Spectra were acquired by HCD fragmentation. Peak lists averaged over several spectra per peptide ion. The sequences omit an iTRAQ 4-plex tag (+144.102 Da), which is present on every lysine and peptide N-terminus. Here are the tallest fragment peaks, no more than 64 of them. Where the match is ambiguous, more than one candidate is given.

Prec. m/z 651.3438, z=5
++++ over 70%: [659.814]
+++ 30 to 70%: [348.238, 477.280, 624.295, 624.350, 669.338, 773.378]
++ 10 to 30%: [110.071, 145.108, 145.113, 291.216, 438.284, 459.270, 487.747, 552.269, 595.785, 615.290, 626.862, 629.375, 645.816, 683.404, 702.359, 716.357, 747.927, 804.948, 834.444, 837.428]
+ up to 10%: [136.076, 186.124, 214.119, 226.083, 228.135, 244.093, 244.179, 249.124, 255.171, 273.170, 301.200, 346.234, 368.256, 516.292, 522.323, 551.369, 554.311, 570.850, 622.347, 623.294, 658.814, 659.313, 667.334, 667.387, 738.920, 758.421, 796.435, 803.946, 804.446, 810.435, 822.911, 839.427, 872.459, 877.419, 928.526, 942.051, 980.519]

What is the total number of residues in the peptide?
Length: 25 residues.

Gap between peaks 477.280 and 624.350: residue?
Delta = 147.070; match: phenylalanine (F) (residue mass 147.068).

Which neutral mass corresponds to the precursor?
Mass (neutral) 3251.683 Da, computed as (m/z − 1.00728) × 5.

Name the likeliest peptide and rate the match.
VYFDPAHESGAINVNEIKENIFEGK 99%

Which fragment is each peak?
291.216: y1; 348.238: y2; 477.280: y3; 624.350: y4; 980.519: y7; 626.862: y8^2; 683.404: y9^2; 747.927: y10^2; 804.948: y11^2; 244.179: b1; 554.311: b3; 669.338: b4; 837.428: b6; 487.747: b7^2; 552.269: b8^2; 595.785: b9^2; 624.295: b10^2; 659.814: b11^2; 716.357: b12^2; 773.378: b13^2; 822.911: b14^2; 839.427: b20^3; 459.270: y3-H2O; 834.444: y6-NH3; 738.920: y10-H2O^2; 796.435: y11-NH3^2; 615.290: b10-H2O^2; 186.124: internal NV-CO; 214.119: internal NV; 226.083: internal NE-H2O; 228.135: internal IN; 244.093: internal NE; 516.292: internal KEN; 629.375: internal NEIK; 110.071: H immonium; 136.076: Y immonium; 145.108: whole tag